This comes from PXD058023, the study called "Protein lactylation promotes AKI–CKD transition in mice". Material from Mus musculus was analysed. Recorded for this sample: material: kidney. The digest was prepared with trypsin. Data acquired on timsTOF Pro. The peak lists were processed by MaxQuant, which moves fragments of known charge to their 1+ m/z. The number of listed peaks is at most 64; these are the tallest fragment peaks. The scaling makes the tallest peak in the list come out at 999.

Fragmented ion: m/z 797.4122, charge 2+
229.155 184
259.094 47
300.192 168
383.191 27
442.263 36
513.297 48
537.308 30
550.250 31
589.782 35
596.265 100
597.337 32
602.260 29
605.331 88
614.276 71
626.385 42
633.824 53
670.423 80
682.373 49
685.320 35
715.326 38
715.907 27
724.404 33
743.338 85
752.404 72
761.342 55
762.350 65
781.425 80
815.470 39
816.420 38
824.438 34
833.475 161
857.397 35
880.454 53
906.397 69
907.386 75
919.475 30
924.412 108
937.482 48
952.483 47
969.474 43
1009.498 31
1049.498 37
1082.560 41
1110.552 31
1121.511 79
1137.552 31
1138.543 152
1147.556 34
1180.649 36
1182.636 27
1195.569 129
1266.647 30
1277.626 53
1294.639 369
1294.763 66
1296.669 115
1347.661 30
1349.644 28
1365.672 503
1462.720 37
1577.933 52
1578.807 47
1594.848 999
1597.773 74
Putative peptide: EEGLNAFYK(hib)GVAPL
Match probability: 90%
Competing matches: n/a
Modifications: hydroxyisobutyrylation on K9; Elemental formula: C74H112N16O23; Share of listed intensity explained: 48%; Cleavages seen: 9 of 13; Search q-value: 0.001; Neutral mass: 1592.810 Da; Peptide ends: one end was not made by the enzyme
Explained peaks:
229.155	y2
259.094	b2
300.192	y3
589.782	b10-NH3++
596.265	b6-H2O
614.276	b6
670.423	y6
743.338	b7-H2O
761.342	b7
833.475	y7
906.397	b8-H2O
907.386	b8-NH3
924.412	b8
1110.552	a9
1121.511	b9-NH3
1138.543	b9
1195.569	b10
1277.626	b11-NH3
1294.639	b11
1347.661	b12-H2O
1365.672	b12
1462.720	b13